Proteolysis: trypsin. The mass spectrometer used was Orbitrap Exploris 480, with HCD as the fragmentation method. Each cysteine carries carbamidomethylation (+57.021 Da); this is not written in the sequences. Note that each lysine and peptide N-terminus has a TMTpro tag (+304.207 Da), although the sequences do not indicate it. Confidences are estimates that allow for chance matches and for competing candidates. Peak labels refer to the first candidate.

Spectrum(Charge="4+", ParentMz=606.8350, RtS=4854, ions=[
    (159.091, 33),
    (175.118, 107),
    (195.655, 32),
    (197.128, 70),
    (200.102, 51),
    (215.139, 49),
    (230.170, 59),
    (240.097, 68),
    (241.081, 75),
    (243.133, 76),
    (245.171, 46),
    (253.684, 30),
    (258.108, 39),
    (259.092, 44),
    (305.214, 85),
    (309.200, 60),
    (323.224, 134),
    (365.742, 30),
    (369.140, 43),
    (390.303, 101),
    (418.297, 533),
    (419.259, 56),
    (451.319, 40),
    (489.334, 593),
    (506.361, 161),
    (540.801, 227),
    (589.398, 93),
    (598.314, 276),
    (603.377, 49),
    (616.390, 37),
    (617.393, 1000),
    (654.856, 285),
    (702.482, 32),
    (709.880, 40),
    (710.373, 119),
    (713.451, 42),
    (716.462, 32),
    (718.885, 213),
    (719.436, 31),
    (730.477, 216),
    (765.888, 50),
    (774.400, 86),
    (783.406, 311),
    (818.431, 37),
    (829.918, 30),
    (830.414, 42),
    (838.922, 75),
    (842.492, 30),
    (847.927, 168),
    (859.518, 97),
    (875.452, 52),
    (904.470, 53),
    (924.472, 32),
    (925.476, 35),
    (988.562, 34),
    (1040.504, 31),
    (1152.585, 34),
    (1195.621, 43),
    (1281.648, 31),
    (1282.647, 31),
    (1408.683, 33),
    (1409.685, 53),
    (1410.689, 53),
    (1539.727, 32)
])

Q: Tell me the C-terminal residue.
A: The residue is arginine (R).

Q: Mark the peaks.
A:
| m/z | ion |
|---|---|
| 175.118 | y1 |
| 200.102 | int(AQ) |
| 215.139 | int(LE-CO) |
| 240.097 | int(EQ-H2O) |
| 241.081 | int(EE-H2O) |
| 243.133 | int(LE) |
| 258.108 | int(EQ) |
| 259.092 | int(EE) |
| 305.214 | tag ion |
| 390.303 | a1 |
| 418.297 | b1 |
| 419.259 | y4(2+) |
| 489.334 | b2 |
| 540.801 | y6(2+) |
| 589.398 | a3 |
| 598.314 | y7(2+) |
| 617.393 | b3 |
| 654.856 | y8(2+) |
| 702.482 | a4 |
| 709.880 | y9-H2O(2+) |
| 710.373 | y9-NH3(2+) |
| 713.451 | b4-NH3 |
| 718.885 | y9(2+) |
| 719.436 | y3-NH3 |
| 730.477 | b4 |
| 774.400 | y10-H2O(2+) |
| 783.406 | y10(2+) |
| 838.922 | y11-H2O(2+) |
| 842.492 | b5-NH3 |
| 847.927 | y11(2+) |
| 859.518 | b5 |
| 904.470 | y12(2+) |
| 988.562 | b6 |
| 1195.621 | y7 |

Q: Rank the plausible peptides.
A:
1. IAQLEEQLDNETKER (0.99)

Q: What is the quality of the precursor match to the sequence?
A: Theory gives m/z 606.8361; the error is then -1.8 ppm.